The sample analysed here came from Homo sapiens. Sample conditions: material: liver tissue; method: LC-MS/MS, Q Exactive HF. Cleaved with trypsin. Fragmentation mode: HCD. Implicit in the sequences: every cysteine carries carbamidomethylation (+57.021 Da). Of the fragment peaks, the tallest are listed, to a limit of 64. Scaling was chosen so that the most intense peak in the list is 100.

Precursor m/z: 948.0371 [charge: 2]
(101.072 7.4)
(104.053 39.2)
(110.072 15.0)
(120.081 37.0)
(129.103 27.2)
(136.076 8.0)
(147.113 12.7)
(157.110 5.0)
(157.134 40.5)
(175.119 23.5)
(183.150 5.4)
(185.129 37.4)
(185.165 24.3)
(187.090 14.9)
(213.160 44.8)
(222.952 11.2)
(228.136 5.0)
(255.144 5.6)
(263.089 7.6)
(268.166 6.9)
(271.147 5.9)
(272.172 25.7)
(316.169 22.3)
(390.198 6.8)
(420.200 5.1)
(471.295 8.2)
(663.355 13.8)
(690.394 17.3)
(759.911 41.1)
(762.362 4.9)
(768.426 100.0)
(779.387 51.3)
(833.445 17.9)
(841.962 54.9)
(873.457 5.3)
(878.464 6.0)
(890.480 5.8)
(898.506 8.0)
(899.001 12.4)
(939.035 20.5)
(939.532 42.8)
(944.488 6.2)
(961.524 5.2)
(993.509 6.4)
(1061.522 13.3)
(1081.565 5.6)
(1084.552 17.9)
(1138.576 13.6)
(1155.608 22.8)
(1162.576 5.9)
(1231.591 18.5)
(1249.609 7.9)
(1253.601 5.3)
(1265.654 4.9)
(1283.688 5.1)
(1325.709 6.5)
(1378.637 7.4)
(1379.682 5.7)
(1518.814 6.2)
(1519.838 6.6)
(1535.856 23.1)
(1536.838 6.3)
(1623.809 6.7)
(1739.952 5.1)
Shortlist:
1. VLFPLGLGHAAEYVRPR, secure, 99%
Modifications: none; Formula: C89H139N25O21; Precursor mass error: +1.0 ppm; Organism: Homo sapiens; Neutral mass: 1894.060 Da; Residues whose order the peaks leave open: P4-L5, G6-L7, G8-H9, A11-E12, Y13-R15
Peak assignments:
175.119,y1
272.172,y2
690.394,y5
890.480,y7
961.524,y8
1155.608,y10
1325.709,y12
663.355,y12++
1535.856,y14
768.426,y14++
841.962,y15++
898.506,y16++
213.160,b2
157.110,y1-H2O
255.144,y2-NH3
873.457,y7-NH3
944.488,y8-NH3
1081.565,y9-NH3
1138.576,y10-NH3
1518.814,y14-NH3
759.911,y14-NH3++
833.445,y15-NH3++
185.165,a2
939.035,precursor-H2O++
939.532,precursor-NH3++
228.136,int GLG
268.166,int PLG
471.295,int LFPL
110.072,imm. H
120.081,imm. F
136.076,imm. Y
899.001,y16++ isotope